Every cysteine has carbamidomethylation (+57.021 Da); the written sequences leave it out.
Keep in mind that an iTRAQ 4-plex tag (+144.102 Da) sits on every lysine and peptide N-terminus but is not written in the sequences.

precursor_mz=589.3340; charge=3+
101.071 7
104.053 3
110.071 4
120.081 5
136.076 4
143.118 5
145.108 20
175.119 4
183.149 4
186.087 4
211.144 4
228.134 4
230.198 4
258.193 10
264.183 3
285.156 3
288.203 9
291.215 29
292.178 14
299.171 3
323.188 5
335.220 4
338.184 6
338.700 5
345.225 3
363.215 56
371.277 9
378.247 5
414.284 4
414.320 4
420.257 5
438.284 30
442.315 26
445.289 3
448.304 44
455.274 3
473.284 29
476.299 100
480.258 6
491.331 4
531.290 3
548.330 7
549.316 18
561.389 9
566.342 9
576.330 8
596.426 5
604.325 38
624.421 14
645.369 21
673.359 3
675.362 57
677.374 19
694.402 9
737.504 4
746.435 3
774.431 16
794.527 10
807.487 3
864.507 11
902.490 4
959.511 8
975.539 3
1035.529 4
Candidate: LSQMAVQGLQQFK
Conf.: 99%
PTMs: only the fixed ones; Chemical formula: C73[13C]6H132N20[15N]2O21S; Precursor mass error: +0.1 ppm; Explained intensity: 48%; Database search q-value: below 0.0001; Source protein: Translocation protein SEC63 homolog (Sec63, Q8VHE0); Precursor neutral mass: 1764.980 Da
Fragment ions: [(101.07, "imm(Q)"), (104.05, "imm(M)"), (120.08, "imm(F)"), (145.11, "whole tag"), (186.09, "internal QG"), (228.13, "internal VQ"), (230.20, "a1"), (258.19, "b1"), (285.16, "internal VQG"), (291.22, "y1"), (299.17, "internal AVQ"), (345.23, "b2"), (438.28, "y2"), (445.29, "a3"), (455.27, "b3-18"), (473.28, "b3"), (548.33, "y3-18"), (549.32, "y3-17"), (566.34, "y3"), (576.33, "a4"), (604.33, "b4"), (675.36, "b5"), (677.37, "y4-17"), (694.40, "y4"), (746.44, "a6"), (774.43, "b6"), (807.49, "y5"), (864.51, "y6"), (902.49, "b7"), (959.51, "b8"), (975.54, "y7-17")]

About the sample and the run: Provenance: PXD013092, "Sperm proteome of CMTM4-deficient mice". Sample: Mus musculus. Proteins were subjected to digestion with trypsin. Analysis was carried out on Q Exactive.